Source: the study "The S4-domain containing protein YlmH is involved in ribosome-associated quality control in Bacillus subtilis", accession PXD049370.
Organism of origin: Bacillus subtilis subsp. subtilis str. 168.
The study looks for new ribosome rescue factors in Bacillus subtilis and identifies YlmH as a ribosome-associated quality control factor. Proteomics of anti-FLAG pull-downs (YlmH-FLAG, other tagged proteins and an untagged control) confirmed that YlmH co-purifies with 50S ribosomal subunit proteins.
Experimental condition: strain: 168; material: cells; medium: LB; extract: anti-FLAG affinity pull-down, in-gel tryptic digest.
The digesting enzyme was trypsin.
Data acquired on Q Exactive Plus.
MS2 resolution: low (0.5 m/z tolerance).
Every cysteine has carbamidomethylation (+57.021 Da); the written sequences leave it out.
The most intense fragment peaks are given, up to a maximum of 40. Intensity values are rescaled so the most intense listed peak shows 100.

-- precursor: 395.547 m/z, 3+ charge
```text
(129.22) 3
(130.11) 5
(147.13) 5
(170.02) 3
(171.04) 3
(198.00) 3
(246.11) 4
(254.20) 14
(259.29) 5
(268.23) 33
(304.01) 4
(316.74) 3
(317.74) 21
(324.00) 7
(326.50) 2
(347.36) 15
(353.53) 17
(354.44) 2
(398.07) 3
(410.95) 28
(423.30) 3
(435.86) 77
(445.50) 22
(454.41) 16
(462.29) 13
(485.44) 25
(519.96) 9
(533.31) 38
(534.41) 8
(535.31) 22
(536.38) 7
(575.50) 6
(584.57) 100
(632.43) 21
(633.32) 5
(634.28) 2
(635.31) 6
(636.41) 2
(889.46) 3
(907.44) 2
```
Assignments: 129.22 -> y1-H2O | 130.11 -> y1-NH3 | 147.13 -> y1 | 268.23 -> b5-H2O++ | 316.74 -> y6++ | 317.74 -> b6-H2O++ | 347.36 -> y3 | 410.95 -> b8-H2O++ | 435.86 -> y8++ | 454.41 -> b9-H2O++ | 462.29 -> y4 | 485.44 -> y9++ | 519.96 -> b10++ or y10-H2O++ | 533.31 -> y5 | 534.41 -> y5 isotope | 535.31 -> b5-H2O | 536.38 -> b5-H2O isotope | 632.43 -> y6 | 633.32 -> y6 isotope | 635.31 -> b6-NH3 | 636.41 -> b6-NH3 isotope | 907.44 -> b9-H2O
Sequence: QSVTHVADSIK (99%)
PTMs: none
Calculated mass: 1183.6197 Da
Taxon: Bacillus subtilis
Order not fixed by the main ion series: Q1-S2, T4-H5, S9-I10